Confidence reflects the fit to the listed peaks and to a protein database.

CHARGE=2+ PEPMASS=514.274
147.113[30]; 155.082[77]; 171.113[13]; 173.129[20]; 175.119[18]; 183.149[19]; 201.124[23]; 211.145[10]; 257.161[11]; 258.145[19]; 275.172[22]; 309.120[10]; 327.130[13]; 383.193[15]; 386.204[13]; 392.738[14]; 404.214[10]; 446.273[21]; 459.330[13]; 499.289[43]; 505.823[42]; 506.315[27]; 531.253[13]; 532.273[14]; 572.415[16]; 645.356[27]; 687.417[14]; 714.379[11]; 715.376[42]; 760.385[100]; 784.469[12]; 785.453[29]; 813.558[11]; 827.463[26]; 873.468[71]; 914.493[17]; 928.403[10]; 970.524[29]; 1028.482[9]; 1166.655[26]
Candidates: {"GPLDLQEQK": "very strong"}
Monoisotopic mass: 1026.5346 Da | Explained intensity: 49% | Bond coverage: 8 of 8 | Measured neutral mass: 1026.533 Da
Fragment matches:
147.113[30] <y1>; 155.082[77] <b2>; 171.113[13] <unknown>; 173.129[20] <unknown>; 175.119[18] <unknown>; 183.149[19] <int. PL-CO>; 201.124[23] <unknown>; 211.145[10] <int. PL>; 257.161[11] <y2-H2O>; 258.145[19] <y2-NH3>; 275.172[22] <y2>; 309.120[10] <unknown>; 327.130[13] <unknown>; 383.193[15] <b4>; 386.204[13] <y3-H2O>; 392.738[14] <unknown>; 404.214[10] <y3>; 446.273[21] <unknown>; 459.330[13] <unknown>; 499.289[43] <unknown>; 505.823[42] <unknown>; 506.315[27] <unknown>; 531.253[13] <unknown>; 532.273[14] <y4>; 572.415[16] <unknown>; 645.356[27] <y5>; 687.417[14] <unknown>; 714.379[11] <unknown>; 715.376[42] <unknown>; 760.385[100] <y6>; 784.469[12] <unknown>; 785.453[29] <unknown>; 813.558[11] <unknown>; 827.463[26] <unknown>; 873.468[71] <y7>; 914.493[17] <unknown>; 928.403[10] <unknown>; 970.524[29] <y8>; 1028.482[9] <unknown>; 1166.655[26] <unknown>

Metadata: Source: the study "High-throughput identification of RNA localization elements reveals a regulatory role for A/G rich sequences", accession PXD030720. Taxon: Mus musculus. Experimental condition: material: RNA pull-down eluate from differentiated neuronal cell lysate; extract: desthiobiotinylated RNA affinity purification. The peptides result from digestion with trypsin. Data acquired on Q Exactive HF. Fragments with a clear isotope pattern were recalculated as singly charged ions.